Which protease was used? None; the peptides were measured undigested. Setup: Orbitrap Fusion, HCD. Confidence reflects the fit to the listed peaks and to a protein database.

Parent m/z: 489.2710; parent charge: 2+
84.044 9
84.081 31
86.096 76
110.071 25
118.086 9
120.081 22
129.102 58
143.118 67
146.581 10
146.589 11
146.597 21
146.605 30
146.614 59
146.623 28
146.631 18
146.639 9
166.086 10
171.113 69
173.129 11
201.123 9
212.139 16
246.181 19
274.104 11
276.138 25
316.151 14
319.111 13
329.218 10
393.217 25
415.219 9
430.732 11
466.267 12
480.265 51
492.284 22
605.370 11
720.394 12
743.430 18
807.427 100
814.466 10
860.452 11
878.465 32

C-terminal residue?
Valine, written V.

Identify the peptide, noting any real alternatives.
VASDLVM[Oxidation]KV - 0.99

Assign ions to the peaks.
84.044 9 unassigned
84.081 31 Imm-K-NH3
86.096 76 Imm-L/I
110.071 25 unassigned
118.086 9 y1
120.081 22 unassigned
129.102 58 unassigned
143.118 67 a2
146.581 10 unassigned
146.589 11 unassigned
146.597 21 unassigned
146.605 30 unassigned
146.614 59 unassigned
146.623 28 unassigned
146.631 18 unassigned
146.639 9 unassigned
166.086 10 unassigned
171.113 69 b2
173.129 11 unassigned
201.123 9 unassigned
212.139 16 unassigned
246.181 19 y2
274.104 11 internal-ASD
276.138 25 internal-M[Oxidation]K
316.151 14 internal-SDL
319.111 13 unassigned
329.218 10 y3-CH4SO
393.217 25 y3
415.219 9 internal-SDLV
430.732 11 b8++
466.267 12 unassigned
480.265 51 p-H2O++
492.284 22 y4
605.370 11 y5
720.394 12 y6
743.430 18 y7-CH4SO
807.427 100 y7
814.466 10 y8-CH4SO
860.452 11 b8
878.465 32 y8

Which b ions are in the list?
b2 and b8.